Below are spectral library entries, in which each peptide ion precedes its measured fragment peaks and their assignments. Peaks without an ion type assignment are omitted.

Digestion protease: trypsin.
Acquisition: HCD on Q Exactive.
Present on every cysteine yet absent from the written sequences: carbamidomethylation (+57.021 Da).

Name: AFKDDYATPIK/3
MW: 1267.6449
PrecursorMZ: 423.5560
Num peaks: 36
120.081 681 imm F
129.103 999 y1-H2O
130.087 302 y1-NH3
136.076 739 imm Y
145.097 33 internal-AT-CO
147.113 463 y1
155.082 41 internal-AT-H2O
171.113 125 internal-TP-CO
173.092 42 internal-AT
181.097 55 internal-TP-H2O
183.150 380 internal-PI-CO
191.118 219 a2
199.108 77 internal-TP
211.144 138 internal-PI
219.113 34 b2
242.187 35 y2-H2O
244.130 39 internal-KD
260.197 163 y2
276.171 51 internal-FK
294.182 48 internal-TPI-H2O
312.193 44 internal-TPI
347.209 39 b3
357.250 525 y3
359.156 77 internal-KDD
394.126 46 internal-DDY
440.289 55 y4-H2O
458.298 209 y4
465.162 34 internal-DDYA
506.227 63 internal-FKDD
511.325 112 y5-H2O
522.221 93 internal-KDDY
529.336 86 y5
577.261 144 b5
740.327 92 b6
904.443 46 y8-H2O
922.453 48 y8
Assignment confidence: near certain, 99%

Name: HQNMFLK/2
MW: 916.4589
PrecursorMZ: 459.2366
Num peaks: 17
120.081 480 imm F
129.102 999 y1-H2O
130.086 572 y1-NH3
147.113 631 y1
242.186 56 y2-H2O
248.113 76 b2-H2O
260.196 99 y2
266.125 133 b2
362.157 93 b3-H2O
374.147 86 internal-QNM
380.167 195 b3
393.160 65 internal-NMF
511.208 288 b4
630.282 92 a5
652.352 57 y5
658.275 103 b5
763.385 66 y6-NH3
Assignment confidence: very likely, 95%

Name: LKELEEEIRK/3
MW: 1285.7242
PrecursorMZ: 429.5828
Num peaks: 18
129.103 999 y1-H2O
130.087 56 y1-NH3
147.113 70 y1
264.168 37 y4-H2O^2+
303.215 83 y2
353.220 44 b3-H2O
371.229 58 b3
393.210 68 y6-H2O^2+
416.299 162 y3
514.276 51 y8-H2O^2+
523.280 44 y8^2+
527.330 40 y4-H2O
545.342 244 y4
587.331 40 y9^2+
674.384 155 y5
803.427 130 y6
916.514 82 y7
1045.554 53 y8
Assignment confidence: near certain, 99%

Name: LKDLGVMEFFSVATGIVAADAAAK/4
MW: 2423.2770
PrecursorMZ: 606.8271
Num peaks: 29
120.081 816 imm F
129.103 432 y1-H2O
130.086 142 y1-NH3
143.118 189 internal-LG-CO
147.113 113 y1
159.113 99 internal-SV-CO
171.113 198 internal-LG
187.108 84 internal-SV
214.118 95 internal-AAA
218.150 209 y2
229.118 89 internal-DL
258.109 253 internal-AAD
261.091 153 internal-ME
286.139 104 internal-DLG
289.189 118 y3
329.145 265 internal-AADA
357.214 70 b3
360.226 356 y4
385.207 115 internal-DLGV
408.158 81 internal-MEF
475.253 176 y5
546.287 501 y6
617.325 999 y7
626.387 175 b6
716.395 463 y8
757.432 72 b7
886.482 125 b8
987.553 80 y11
1033.549 96 b9
Assignment confidence: near certain, 99%